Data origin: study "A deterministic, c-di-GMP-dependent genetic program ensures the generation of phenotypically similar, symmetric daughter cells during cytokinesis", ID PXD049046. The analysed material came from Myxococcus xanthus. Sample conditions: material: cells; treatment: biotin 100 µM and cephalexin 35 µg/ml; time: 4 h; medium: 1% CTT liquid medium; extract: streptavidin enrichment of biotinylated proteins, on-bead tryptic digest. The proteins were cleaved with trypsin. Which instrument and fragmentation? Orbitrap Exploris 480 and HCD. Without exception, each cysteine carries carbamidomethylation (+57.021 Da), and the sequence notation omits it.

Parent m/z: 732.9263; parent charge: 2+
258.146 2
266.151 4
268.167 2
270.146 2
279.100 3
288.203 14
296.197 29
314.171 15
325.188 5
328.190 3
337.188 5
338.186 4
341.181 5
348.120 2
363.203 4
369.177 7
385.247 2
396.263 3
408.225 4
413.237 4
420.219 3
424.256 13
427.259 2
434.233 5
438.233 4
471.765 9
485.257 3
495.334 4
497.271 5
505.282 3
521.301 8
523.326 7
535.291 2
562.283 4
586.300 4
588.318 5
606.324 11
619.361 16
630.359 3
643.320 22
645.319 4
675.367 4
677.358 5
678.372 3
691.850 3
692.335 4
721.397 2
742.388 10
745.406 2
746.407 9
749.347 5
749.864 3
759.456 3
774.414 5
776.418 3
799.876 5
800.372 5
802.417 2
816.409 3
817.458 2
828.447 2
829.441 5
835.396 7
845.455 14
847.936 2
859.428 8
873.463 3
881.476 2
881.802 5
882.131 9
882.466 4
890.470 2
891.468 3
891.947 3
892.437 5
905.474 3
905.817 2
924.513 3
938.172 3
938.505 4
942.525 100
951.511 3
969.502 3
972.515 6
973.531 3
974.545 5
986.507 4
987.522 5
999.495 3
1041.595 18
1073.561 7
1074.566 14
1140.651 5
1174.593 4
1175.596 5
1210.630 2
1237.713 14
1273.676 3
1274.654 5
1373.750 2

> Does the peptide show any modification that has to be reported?
No, there is none to report.

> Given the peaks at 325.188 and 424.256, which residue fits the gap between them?
The spacing of 99.068 matches valine (V), whose residue mass is 99.068.

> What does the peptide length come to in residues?
A total of 15 residues.

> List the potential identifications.
AGVPVVPVALQGTEK 99%

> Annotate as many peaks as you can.
258.146  y2-H2O
268.167  int. PVA
296.197  int. VPV
325.188  b4
396.263  a5
424.256  b5
471.765  y9^2
521.301  y10^2
523.326  b6
562.283  y5
619.361  y12^2
675.367  y6
746.407  y7
828.447  y8-NH3
924.513  y9-H2O
942.525  y9
1041.595  y10
1140.651  y11
1237.713  y12

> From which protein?
Acyl-phosphate glycerol 3-phosphate acyltransferase (BHS09_30090, A0AAE6G4Q8), residues 149 to 163; the same sequence is also encoded elsewhere (other genes: 1).

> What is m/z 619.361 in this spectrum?
m/z 619.361 is identified as y12^2, representing the last 12 residues (PVVPVALQGTEK), charge 2+.